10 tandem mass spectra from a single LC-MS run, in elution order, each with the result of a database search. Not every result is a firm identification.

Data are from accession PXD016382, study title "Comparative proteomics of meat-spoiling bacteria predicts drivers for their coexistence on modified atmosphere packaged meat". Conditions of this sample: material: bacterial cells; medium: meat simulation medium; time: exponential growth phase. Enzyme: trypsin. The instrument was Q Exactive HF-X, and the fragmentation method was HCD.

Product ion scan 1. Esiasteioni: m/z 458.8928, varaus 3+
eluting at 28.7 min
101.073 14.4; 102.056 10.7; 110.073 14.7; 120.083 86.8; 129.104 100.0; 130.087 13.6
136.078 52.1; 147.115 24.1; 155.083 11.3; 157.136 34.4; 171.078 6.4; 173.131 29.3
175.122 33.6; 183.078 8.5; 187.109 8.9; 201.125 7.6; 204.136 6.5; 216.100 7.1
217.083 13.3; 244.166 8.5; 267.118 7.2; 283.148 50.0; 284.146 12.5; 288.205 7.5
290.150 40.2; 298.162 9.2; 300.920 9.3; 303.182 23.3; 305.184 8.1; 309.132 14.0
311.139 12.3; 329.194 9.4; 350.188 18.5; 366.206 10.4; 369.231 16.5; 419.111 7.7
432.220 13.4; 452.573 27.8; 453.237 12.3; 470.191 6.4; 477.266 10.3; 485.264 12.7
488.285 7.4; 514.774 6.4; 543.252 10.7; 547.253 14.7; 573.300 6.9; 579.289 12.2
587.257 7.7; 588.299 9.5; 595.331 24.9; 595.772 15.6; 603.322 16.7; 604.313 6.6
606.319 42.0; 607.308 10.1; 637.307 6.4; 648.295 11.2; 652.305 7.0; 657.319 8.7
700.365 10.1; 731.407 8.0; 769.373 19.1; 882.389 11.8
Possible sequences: {"ALNH[Carbamidomethyl]SFTDEQR": 0.70, "another sequence or form": 0.30}
Annotation: imm(Q) (101.073) | imm(E) (102.056) | imm(H) (110.073) | imm(F) (120.083) | a2 (157.136) | y1 (175.122) | y2 (303.182) | y3 (432.220) | y4 (547.253) | y9-NH3^2 (587.257) | y9^2 (595.772) | y5 (648.295) | y10^2 (652.305) | y7 (882.389)

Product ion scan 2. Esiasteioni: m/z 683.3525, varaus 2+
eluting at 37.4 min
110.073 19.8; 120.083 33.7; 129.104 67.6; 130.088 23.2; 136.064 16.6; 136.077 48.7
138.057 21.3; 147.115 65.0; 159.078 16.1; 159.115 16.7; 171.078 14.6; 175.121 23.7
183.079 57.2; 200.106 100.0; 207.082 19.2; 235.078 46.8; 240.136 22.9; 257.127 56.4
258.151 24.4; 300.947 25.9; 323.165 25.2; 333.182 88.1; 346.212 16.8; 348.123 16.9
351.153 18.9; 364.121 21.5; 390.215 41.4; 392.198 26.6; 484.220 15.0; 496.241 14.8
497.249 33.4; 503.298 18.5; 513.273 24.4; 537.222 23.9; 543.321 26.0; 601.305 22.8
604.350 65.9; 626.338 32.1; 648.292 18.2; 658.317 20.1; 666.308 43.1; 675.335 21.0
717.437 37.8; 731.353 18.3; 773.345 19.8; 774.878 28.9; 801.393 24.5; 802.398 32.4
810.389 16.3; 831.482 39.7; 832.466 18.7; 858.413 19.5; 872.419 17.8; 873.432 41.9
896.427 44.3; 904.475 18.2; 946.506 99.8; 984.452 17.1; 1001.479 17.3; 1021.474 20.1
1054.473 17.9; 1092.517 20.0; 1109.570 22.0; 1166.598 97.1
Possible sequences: {"AQGYN[Deamidated]NITITNR": 0.65, "AQGYNN[Deamidated]ITITNR": 0.35}
The peaks do not settle the modification site.
Protein's organism: Brochothrix thermosphacta
Annotation (first sequence): imm(Y) (136.077) | y1 (175.121) | b2-NH3 (183.079) | b2 (200.106) | b3 (257.127) | y3 (390.215) | y4 (503.298) | y5 (604.350) | y6 (717.437) | y7 (831.482) | y8 (946.506) | y9 (1109.570) | y10 (1166.598)

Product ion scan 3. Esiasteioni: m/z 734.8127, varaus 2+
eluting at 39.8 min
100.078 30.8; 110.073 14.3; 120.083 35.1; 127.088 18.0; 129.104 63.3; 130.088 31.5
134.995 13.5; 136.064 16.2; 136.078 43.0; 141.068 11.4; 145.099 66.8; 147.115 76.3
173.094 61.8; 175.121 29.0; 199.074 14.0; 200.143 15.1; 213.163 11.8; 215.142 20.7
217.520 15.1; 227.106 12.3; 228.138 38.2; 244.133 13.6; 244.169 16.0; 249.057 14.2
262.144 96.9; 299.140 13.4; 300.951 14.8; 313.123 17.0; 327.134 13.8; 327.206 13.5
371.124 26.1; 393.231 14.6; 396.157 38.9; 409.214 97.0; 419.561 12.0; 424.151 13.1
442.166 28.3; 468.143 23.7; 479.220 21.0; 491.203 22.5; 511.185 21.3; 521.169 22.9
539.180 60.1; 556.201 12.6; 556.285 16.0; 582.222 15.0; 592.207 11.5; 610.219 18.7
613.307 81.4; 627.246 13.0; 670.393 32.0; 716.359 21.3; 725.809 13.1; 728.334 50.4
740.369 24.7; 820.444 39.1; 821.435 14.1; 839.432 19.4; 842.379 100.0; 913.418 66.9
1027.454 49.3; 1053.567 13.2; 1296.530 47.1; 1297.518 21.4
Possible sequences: {"ATD[Dehydrated]GDNANDGFFDK": 0.60, "ATDGD[Dehydrated]NANDGFFDK": 0.25}
The peaks do not settle the modification site.
Protein's organism: Brochothrix thermosphacta
Annotation (first sequence): imm(F) (120.083) | y1-H2O (129.104) | y1-NH3 (130.088) | a2 (145.099) | y1 (147.115) | b2 (173.094) | internal TD[Dehydrated] (199.074) | y2-H2O (244.133) | y2 (262.144) | a4 (299.140) | b4 (327.134) | internal TD[Dehydrated]GD (371.124) | y3 (409.214) | b5-H2O (424.151) | b5 (442.166) | b6-NH3 (539.180) | y4 (556.285) | b7-NH3 (610.219) | y5 (613.307) | b7 (627.246) | precursor-H2O^2 (725.809) | y6 (728.334) | y7 (842.379) | y8 (913.418) | y9 (1027.454) | y12 (1296.530)

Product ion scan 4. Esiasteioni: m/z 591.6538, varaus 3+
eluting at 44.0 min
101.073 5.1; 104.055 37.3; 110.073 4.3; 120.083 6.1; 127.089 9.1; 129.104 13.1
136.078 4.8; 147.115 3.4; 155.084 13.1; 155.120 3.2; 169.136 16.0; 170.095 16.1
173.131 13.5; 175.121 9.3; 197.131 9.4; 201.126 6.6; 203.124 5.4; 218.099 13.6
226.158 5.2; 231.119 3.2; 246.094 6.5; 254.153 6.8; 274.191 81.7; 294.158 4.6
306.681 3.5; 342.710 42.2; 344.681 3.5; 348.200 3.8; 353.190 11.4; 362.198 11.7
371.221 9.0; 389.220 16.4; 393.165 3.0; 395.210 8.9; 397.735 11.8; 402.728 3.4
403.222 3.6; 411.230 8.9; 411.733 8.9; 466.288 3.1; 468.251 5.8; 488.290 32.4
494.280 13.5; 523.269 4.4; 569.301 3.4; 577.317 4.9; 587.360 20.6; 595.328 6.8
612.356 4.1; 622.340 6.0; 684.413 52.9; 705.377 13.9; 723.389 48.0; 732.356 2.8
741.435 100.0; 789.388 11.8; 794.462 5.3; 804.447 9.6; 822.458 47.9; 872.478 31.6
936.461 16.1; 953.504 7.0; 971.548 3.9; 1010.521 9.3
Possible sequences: no peptide assigned

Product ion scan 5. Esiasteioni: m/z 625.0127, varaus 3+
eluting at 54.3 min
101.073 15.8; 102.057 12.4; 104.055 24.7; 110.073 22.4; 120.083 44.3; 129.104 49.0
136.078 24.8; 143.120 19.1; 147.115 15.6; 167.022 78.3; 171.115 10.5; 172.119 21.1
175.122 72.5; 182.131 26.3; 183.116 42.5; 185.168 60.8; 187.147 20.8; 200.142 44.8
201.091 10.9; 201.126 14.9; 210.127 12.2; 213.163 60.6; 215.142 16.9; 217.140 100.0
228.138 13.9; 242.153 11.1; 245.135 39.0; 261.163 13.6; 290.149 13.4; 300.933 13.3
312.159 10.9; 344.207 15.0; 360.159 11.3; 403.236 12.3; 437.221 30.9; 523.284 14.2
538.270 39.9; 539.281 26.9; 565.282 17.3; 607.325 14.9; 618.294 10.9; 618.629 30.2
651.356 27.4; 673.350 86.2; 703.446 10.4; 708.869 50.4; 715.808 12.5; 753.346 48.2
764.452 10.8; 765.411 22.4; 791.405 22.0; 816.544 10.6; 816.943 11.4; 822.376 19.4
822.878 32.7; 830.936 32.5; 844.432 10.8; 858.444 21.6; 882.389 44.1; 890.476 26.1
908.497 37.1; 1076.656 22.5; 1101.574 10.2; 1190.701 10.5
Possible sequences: {"VLMIAPFDKGTLSD[Dehydrated]VER": 0.30, "VLMIAPFDKGT[Dehydrated]LSDVER": 0.30, "VLMIAPFDKGTLS[Dehydrated]DVER": 0.25, "another sequence or form": 0.15}
The peaks do not settle the modification site.
Protein's organism: Brochothrix thermosphacta
Annotation (first sequence): imm(E) (102.057) | imm(M) (104.055) | imm(F) (120.083) | y1 (175.122) | a2 (185.168) | b2 (213.163) | b3 (344.207) | internal PFD (360.159) | y3 (403.236) | y12^2 (673.350) | y13^2 (708.869) | y14^2 (765.411) | y15^2 (830.936) | y8 (858.444) | y10 (1101.574)

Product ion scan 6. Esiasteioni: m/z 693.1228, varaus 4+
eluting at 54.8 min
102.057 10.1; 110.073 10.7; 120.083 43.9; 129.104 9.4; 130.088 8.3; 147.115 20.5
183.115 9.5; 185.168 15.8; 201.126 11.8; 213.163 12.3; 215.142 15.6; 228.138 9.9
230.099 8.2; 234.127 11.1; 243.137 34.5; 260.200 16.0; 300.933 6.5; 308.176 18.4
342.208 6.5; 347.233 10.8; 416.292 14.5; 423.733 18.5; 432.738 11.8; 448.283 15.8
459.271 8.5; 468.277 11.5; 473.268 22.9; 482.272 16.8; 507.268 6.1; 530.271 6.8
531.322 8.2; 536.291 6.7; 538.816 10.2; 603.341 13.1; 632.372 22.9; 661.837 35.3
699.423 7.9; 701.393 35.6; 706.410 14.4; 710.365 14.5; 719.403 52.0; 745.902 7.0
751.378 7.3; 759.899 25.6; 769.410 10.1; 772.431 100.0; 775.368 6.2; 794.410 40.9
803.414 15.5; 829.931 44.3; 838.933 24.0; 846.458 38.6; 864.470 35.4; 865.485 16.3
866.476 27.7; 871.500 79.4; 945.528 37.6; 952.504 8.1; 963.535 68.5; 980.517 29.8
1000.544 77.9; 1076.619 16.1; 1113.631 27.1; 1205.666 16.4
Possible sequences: {"VAHFGSGILTSHDPVSAINFSTN[Deamidated]GVIK": 0.98}
Theoretical neutral mass: 2768.4133 Da | Precursor mass error: +17.6 ppm | Bond coverage: 15 of 26 | Protein's organism: Brochothrix thermosphacta
Annotation: imm(H) (110.073) | imm(F) (120.083) | y1-H2O (129.104) | y1-NH3 (130.088) | y1 (147.115) | internal VI-CO (185.168) | internal VI (213.163) | internal LT (215.142) | internal IN (228.138) | y2 (260.200) | b3 (308.176) | y4 (416.292) | y5 (531.322) | y6 (632.372) | b13^2 (661.837) | y7-H2O (701.393) | b14^2 (710.365) | y7 (719.403) | b15^2 (759.899) | b8 (769.410) | b16-H2O^2 (794.410) | b16^2 (803.414) | b17-H2O^2 (829.931) | b17^2 (838.933) | y8 (866.476) | b19^2 (952.504) | y9 (980.517)

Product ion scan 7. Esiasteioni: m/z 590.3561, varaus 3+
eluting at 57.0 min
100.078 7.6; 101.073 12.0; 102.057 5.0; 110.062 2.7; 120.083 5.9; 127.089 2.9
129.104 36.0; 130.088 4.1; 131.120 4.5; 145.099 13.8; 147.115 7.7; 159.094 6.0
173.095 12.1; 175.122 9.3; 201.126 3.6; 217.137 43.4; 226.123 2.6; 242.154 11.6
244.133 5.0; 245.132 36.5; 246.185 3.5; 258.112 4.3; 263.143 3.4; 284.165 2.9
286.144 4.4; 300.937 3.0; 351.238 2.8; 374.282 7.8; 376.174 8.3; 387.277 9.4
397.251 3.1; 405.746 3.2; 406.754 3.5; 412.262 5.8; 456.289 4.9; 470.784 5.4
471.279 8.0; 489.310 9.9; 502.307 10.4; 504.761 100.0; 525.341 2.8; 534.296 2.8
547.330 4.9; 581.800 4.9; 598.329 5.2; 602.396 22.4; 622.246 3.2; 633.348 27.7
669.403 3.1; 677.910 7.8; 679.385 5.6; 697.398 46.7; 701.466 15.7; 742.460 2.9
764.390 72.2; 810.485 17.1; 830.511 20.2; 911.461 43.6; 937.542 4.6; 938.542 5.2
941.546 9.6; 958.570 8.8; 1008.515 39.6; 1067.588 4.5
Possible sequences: {"DGLKPSVLQEVLDKVK as its M+1 isotope": 0.99}
Theoretical neutral mass: 1767.0142 Da | Bond coverage: 12 of 15 | Protein's organism: Brochothrix thermosphacta
Annotation: imm(Q) (101.073) | imm(E) (102.057) | y1-H2O (129.104) | y1-NH3 (130.088) | y1 (147.115) | y2 (246.185) | internal PSV (284.165) | b3 (286.144) | y6^2 (351.238) | y3 (374.282) | internal PSVL (397.251) | b8^2 (405.746) | y7-H2O^2 (406.754) | internal KPSV (412.262) | internal VLDK (456.289) | y8-H2O^2 (470.784) | y8-NH3^2 (471.279) | y4 (489.310) | b10^2 (534.296) | b6 (598.329) | y5 (602.396) | y12-NH3^2 (669.403) | y12^2 (677.910) | b7-H2O (679.385) | b7 (697.398) | y6 (701.466) | b8 (810.485) | y7 (830.511) | b9 (938.542) | y8-NH3 (941.546) | y8 (958.570) | b10 (1067.588)

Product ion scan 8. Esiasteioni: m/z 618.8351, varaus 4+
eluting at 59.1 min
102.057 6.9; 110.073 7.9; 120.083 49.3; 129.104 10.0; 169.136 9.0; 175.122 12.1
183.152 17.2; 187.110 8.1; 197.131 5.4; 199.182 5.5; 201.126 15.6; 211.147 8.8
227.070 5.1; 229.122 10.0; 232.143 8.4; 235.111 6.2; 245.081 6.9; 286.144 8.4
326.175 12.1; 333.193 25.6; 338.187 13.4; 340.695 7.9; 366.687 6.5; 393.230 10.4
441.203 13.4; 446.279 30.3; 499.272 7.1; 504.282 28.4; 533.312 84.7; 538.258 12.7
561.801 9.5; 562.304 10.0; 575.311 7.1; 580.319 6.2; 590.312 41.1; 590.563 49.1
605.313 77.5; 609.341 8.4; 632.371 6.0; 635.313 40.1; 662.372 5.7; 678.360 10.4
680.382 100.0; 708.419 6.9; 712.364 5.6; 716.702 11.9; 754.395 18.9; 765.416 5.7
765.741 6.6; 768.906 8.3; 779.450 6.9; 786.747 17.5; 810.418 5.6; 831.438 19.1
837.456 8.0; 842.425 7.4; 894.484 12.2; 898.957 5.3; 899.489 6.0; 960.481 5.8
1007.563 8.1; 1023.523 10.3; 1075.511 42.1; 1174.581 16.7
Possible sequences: {"LPLDVHLM[Oxidation]IVDPDRYIGDFAR as its M+1 isotope": 0.99}
Theoretical neutral mass: 2470.2679 Da | Bond coverage: 11 of 20 | Protein's organism: Brochothrix thermosphacta
Annotation: imm(H) (110.073) | imm(F) (120.083) | y1 (175.122) | a2 (183.152) | b2 (211.147) | internal IGD (286.144) | internal PLD (326.175) | y3 (393.230) | y8^2 (499.272) | internal PLDVH (562.304) | y20^4 (590.312) | y20^4 isotope (590.563) | y10^2 (605.313) | b12^2 (680.382) | y12^2 (712.364) | y18^3 (716.702) | y19^3 (754.395) | y13^2 (768.906) | y20^3 (786.747) | y14^2 (842.425)

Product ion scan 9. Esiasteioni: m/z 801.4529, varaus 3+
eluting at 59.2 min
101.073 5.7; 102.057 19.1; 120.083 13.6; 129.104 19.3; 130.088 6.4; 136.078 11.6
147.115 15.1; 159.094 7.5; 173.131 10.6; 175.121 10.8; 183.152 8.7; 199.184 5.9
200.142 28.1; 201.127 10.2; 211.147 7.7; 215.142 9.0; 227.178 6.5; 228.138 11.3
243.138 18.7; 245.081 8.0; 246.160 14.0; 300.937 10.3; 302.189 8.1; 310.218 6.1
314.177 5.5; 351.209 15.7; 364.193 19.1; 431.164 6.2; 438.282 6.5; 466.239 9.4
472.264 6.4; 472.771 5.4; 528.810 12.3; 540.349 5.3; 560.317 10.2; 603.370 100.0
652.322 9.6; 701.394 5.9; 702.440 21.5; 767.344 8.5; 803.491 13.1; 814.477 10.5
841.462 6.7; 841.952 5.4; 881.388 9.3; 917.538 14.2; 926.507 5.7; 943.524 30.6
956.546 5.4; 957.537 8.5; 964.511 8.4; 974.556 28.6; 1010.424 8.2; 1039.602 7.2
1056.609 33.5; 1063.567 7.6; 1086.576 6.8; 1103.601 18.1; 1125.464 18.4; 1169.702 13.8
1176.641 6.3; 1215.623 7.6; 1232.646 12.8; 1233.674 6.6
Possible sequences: {"KQIETTLELLEEGNTVPFIAR as its M+1 isotope": 0.99}
Theoretical neutral mass: 2400.2900 Da | Bond coverage: 13 of 20 | Protein's organism: Brochothrix thermosphacta
Annotation: imm(Q) (101.073) | imm(E) (102.057) | imm(F) (120.083) | internal TV-CO (173.131) | y1 (175.121) | internal LL-CO (199.184) | internal TV (201.127) | internal TL (215.142) | internal LL (227.178) | internal IE (243.138) | y2 (246.160) | y5^2 (302.189) | b8^2 (472.264) | b9^2 (528.810) | y5 (603.370) | b6 (701.394) | y6 (702.440) | y7 (803.491) | b7 (814.477) | y8 (917.538) | b8 (943.524) | y9-H2O (956.546) | y9-NH3 (957.537) | y9 (974.556) | b9 (1056.609) | y10-NH3 (1086.576) | y10 (1103.601) | b10 (1169.702) | y11-NH3 (1215.623) | y11 (1232.646)

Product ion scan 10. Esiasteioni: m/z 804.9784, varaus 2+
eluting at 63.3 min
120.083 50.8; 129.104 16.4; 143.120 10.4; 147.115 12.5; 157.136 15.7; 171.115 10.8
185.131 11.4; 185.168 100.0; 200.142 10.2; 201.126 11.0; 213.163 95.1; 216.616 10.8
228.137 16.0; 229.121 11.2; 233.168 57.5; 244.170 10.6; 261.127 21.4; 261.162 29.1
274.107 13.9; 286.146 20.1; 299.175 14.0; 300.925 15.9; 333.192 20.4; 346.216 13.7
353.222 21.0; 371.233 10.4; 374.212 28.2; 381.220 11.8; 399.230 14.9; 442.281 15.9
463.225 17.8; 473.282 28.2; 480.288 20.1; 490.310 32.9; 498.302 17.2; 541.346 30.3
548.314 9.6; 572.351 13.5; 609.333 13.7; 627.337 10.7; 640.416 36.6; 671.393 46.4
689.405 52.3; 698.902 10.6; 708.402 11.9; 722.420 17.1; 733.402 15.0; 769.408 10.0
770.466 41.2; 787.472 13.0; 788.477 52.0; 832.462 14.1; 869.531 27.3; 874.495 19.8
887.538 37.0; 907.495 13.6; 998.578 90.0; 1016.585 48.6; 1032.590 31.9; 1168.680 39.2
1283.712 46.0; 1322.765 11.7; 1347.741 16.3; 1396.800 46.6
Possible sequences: unassigned